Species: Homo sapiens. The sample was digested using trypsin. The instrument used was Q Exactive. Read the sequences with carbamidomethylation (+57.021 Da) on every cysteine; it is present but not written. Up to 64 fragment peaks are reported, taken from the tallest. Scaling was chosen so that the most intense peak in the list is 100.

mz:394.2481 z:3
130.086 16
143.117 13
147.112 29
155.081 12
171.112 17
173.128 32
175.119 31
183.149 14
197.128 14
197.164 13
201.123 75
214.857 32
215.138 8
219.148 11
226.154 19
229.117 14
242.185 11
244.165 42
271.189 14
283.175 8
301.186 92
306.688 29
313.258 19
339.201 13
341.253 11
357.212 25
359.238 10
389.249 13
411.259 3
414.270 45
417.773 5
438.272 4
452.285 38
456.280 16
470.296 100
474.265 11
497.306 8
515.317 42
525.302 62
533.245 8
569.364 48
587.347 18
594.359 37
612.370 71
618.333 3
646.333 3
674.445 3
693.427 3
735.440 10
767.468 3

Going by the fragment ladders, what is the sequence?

A neutral mass of 1179.722 Da follows from the precursor at m/z 394.2481 with charge 3+.

y series from the C-terminal end, starting value H2O + H+ (19.018):
y1 147.112: +128.094 = K
y2 244.165: +97.053 = P
y3 301.186: +57.021 = G
y4 414.270: +113.084 = L/I
y5 515.317: +101.047 = T
y6 612.370: +97.053 = P
Subtract the last y ion from the whole peptide (MH+): 568.36 = a gap, not read here

b ions read from the N-terminal end; the starting point is a proton (1.007):
b2 242.185: +241.178 = perhaps K + L/I (order unknown)
b4 470.296: +228.111 = perhaps D + L/I, or E + V, or M + P (order unknown)
b5 569.364: +99.068 = V
b7 767.468: +198.104 = perhaps P + T (order unknown)

Reading, N- to C-terminus: (241.178 Da)(228.111 Da)VPTLGPK (unresolved stretches are given as masses). Read L as L or I.

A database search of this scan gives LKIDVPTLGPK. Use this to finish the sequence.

Gap 241.178 -> LK (241.179)
Gap 228.111 -> ID (228.111)
Whole peptide: calculated 1179.723 Da, measured 1179.722.

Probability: 0.95
Competing matches: LKDIVPTLGPK (0.05)
Peak identities, assuming the first: 130.09 = y1-NH3+ | 143.12 = internal LG-CO | 147.11 = y1+ | 155.08 = internal GP | 171.11 = internal LG | 197.13 = internal VP | 201.12 = internal ID-CO | 215.14 = internal TL | 226.15 = y2-H2O+ | 229.12 = internal ID | 242.19 = b2+ | 244.17 = y2+ | 283.18 = y3-H2O+ | 301.19 = y3+ | 306.69 = y6++ | 357.21 = internal KID | 411.26 = internal VPTL | 414.27 = y4+ | 452.29 = b4-H2O+ | 456.28 = internal KIDV | 470.30 = b4+ | 497.31 = y5-H2O+ | 515.32 = y5+ | 569.36 = b5+ | 594.36 = y6-H2O+ | 612.37 = y6+ | 693.43 = y7-H2O+ | 767.47 = b7+